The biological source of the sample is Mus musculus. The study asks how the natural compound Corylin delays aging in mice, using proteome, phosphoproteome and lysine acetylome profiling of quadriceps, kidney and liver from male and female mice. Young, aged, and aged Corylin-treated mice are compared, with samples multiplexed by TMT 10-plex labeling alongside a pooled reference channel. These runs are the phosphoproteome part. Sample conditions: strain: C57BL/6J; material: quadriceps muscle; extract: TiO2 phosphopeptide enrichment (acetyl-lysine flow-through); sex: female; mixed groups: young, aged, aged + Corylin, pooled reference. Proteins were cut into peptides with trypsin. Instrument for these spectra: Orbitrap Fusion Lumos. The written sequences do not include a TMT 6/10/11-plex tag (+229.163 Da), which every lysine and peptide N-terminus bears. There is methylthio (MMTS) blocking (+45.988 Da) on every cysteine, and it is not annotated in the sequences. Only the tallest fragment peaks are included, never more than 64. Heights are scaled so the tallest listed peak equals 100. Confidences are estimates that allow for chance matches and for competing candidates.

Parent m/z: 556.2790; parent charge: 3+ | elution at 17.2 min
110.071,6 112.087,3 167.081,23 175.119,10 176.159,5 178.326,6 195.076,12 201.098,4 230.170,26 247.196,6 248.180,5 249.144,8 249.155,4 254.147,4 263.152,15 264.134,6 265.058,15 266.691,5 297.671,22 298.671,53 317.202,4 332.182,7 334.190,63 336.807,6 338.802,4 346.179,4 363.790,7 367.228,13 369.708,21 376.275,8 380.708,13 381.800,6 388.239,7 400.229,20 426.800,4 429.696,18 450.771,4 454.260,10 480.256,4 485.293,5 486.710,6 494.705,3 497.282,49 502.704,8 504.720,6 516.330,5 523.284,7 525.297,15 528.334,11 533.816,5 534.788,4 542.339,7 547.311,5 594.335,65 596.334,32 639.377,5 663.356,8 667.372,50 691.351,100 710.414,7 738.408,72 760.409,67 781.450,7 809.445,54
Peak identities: 175.12 is y1; 400.23 is y4; 497.28 is y5; 249.14 is y5++; 594.34 is y6; 297.67 is y6++; 429.70 is y8++; 367.23 is b1; 454.26 is b2; 525.30 is b3; 263.15 is b3++; 596.33 is b4; 298.67 is b4++; 667.37 is b5; 334.19 is b5++; 738.41 is b6; 369.71 is b6++; 809.45 is b7; 480.26 is y5-NH3; 663.36 is y7-H3PO4; 332.18 is y7-H3PO4++; 760.41 is y8-H3PO4; 380.71 is y8-H3PO4++; 254.15 is b3-H2O++; 639.38 is a5; 710.41 is a6; 781.45 is a7; 265.06 is internal-PS(ph); 110.07 is immonium H; 112.09 is immonium R-NH3; 230.17 is tag ion
Candidate sequences:
* HSAAAAAPS(ph)PPPAGR: firm
Mods: phosphorylation on S9
Theoretical neutral mass: 1665.8191 Da
Precursor error: -2.4 ppm
Intensity explained: 72%
Bond coverage: 11 of 14
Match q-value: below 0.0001
Source protein: Scavenger receptor class F member 2 (Scarf2, P59222)
Location: 664-678
Taxon: Mus musculus
Precursor neutral mass: 1665.815 Da
Order taken from the database: P8-S9, P12-G14